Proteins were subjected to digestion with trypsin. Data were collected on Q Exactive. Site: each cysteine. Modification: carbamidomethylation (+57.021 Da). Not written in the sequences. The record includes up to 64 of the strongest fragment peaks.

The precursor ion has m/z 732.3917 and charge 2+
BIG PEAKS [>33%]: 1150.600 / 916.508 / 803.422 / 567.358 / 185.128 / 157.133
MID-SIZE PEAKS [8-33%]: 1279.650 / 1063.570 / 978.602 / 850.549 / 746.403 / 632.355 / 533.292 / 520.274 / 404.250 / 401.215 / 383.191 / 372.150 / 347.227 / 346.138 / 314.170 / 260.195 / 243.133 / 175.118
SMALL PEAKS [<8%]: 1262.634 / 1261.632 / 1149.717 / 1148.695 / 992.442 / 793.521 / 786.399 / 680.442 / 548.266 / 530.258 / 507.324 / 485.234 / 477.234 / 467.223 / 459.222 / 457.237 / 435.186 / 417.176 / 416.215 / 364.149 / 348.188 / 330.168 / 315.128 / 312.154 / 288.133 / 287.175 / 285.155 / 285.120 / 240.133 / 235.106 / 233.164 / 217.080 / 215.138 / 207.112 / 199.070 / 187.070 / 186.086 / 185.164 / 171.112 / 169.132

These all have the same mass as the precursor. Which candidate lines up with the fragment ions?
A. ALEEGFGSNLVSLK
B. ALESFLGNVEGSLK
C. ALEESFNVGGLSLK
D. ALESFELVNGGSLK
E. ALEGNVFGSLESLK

The answer is B. The matched b and y ions number 6 for A, 14 for B, 6 for C, 10 for D and 7 for E.

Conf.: 99%
Peak annotations:
| m/z | ion |
|---|---|
| 260.195 | y2 |
| 347.227 | y3 |
| 404.250 | y4 |
| 533.292 | y5 |
| 632.355 | y6 |
| 746.403 | y7 |
| 803.422 | y8 |
| 916.508 | y9 |
| 1063.570 | y10 |
| 1150.600 | y11 |
| 1279.650 | y12 |
| 185.128 | b2 |
| 314.170 | b3 |
| 548.266 | b5 |
| 786.399 | y8-NH3 |
| 1261.632 | y12-H2O |
| 1262.634 | y12-NH3 |
| 383.191 | b4-H2O |
| 530.258 | b5-H2O |
| 157.133 | a2 |
| 520.274 | a5 |
| 171.112 | internal LG |
| 187.070 | internal EG |
| 199.070 | internal ES-H2O |
| 207.112 | internal SF-CO |
| 215.138 | internal LE-CO |
| 217.080 | internal ES |
| 235.106 | internal SF |
| 243.133 | internal LE |
| 285.155 | internal LGN |
| 346.138 | internal ESF-H2O |
| 348.188 | internal SFL |
| 364.149 | internal ESF |
| 477.234 | internal LESF |